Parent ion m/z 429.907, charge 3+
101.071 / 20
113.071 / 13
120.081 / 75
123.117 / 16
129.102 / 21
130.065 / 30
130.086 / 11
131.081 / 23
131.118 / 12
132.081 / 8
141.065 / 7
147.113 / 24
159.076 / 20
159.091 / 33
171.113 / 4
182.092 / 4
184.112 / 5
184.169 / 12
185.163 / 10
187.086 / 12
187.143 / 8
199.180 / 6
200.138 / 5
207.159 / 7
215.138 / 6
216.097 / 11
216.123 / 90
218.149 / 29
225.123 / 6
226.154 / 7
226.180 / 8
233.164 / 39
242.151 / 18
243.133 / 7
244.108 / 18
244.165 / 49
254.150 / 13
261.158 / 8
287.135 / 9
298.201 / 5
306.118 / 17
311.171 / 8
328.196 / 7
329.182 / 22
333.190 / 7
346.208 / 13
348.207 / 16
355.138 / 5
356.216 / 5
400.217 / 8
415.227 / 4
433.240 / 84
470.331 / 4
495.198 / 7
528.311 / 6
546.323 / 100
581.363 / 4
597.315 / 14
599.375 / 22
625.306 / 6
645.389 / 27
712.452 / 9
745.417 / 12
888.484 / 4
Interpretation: GTLQGWVLSQAK (confidence 99%)
Formula: C58H94N16O17 | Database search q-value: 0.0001 | Protein's organism: Danio rerio | Observed mass: 1286.699 Da
Ion assignments: 101.071 -> imm Q, 129.102 -> y1-18, 130.086 -> y1-17, 131.081 -> a2, 141.065 -> b2-18, 147.113 -> y1, 159.076 -> b2, 159.091 -> imm W, 187.143 -> internal-TL-28, 200.138 -> y2-18, 215.138 -> internal-TL, 216.097 -> internal-SQ, 218.149 -> y2, 242.151 -> internal-LQ, 244.108 -> internal-GW, 244.165 -> a3, 254.150 -> b3-18, 287.135 -> internal-SQA, 328.196 -> y3-18, 329.182 -> y3-17, 346.208 -> y3, 400.217 -> b4, 415.227 -> y4-18, 433.240 -> y4, 528.311 -> y5-18, 546.323 -> y5, 625.306 -> b6-18, 645.389 -> y6, 888.484 -> y8

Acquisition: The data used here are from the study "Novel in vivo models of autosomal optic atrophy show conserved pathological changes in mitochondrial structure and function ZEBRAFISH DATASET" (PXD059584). Source organism: Danio rerio. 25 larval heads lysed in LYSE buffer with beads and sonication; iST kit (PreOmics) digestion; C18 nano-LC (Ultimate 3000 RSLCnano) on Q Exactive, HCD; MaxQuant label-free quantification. Sample details: material: larval heads. Digest: trypsin. Which instrument? Q Exactive. Fragment peaks have been charge-reduced to 1+ wherever their charge could be determined.